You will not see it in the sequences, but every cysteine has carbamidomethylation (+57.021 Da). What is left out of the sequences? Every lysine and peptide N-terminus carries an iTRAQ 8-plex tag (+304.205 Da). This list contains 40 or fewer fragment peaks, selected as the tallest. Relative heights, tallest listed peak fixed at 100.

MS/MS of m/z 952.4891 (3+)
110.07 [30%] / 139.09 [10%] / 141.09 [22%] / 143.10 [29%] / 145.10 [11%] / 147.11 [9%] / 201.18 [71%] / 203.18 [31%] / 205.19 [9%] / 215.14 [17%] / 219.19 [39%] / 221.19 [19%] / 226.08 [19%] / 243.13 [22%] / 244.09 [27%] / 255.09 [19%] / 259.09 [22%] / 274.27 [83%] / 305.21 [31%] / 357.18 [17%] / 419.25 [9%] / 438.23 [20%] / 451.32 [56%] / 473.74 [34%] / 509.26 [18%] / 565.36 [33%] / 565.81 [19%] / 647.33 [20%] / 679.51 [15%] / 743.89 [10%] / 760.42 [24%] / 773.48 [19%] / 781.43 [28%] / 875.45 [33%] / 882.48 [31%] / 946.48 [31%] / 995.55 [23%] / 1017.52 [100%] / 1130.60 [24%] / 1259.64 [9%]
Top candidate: NNNIDAAIENIENMLTSENK
Match confidence: 0.99
Competing matches: none
Chemical formula: C105[13C]14H199N33[15N]2O43S; Calculated monoisotopic mass: 2854.4592 Da; Backbone bonds with an ion: 13 of 19; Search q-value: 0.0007; Protein's organism: Homo sapiens; Order taken from the database: N10-M14, S17-E18
What each peak is: 451.32 -> y1 | 565.36 -> y2 | 781.43 -> y4 | 882.48 -> y5 | 995.55 -> y6 | 419.25 -> b1 | 647.33 -> b3 | 760.42 -> b4 | 875.45 -> b5 | 946.48 -> b6 | 1017.52 -> b7 | 1130.60 -> b8 | 1259.64 -> b9 | 305.21 -> tag ion

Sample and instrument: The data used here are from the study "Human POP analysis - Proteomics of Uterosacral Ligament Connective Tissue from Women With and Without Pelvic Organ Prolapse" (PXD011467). This sample is of Homo sapiens origin. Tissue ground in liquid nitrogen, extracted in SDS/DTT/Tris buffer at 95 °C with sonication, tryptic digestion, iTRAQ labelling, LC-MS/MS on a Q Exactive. The sample: material: uterosacral ligament connective tissue. The protease here was trypsin. Tandem mass spectra were obtained on Q Exactive.